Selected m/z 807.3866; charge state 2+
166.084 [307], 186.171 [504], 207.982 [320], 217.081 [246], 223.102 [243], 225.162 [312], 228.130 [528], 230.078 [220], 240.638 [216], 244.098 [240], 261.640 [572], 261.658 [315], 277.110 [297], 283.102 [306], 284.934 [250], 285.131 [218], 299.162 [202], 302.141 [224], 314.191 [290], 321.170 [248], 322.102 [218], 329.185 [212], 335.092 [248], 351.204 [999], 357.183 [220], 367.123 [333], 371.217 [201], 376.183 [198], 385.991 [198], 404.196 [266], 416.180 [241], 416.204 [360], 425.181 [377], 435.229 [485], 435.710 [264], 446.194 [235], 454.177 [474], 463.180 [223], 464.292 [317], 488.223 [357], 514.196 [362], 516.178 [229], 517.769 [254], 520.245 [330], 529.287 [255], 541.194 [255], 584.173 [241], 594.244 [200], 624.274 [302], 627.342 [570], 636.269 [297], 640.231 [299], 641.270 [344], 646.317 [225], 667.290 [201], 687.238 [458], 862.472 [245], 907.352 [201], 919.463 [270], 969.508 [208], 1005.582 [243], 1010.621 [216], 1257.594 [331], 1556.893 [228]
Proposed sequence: LNEGTDEDIYLFGK
Probability correct: 0.50
Not ruled out: another sequence or form [0.50]
Neutral mass: 1612.759 Da
Peaks accounted for:
351.204	y3
464.292	y4
627.342	y5
1257.594	y11
228.130	b2
357.183	b3
329.185	a3

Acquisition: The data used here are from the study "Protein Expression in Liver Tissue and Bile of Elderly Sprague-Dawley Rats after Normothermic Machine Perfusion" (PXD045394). Sample organism: Rattus norvegicus. Recorded for this sample: strain: Sprague-Dawley; material: liver tissue. enzyme=trypsin. The peptides were measured on impact II.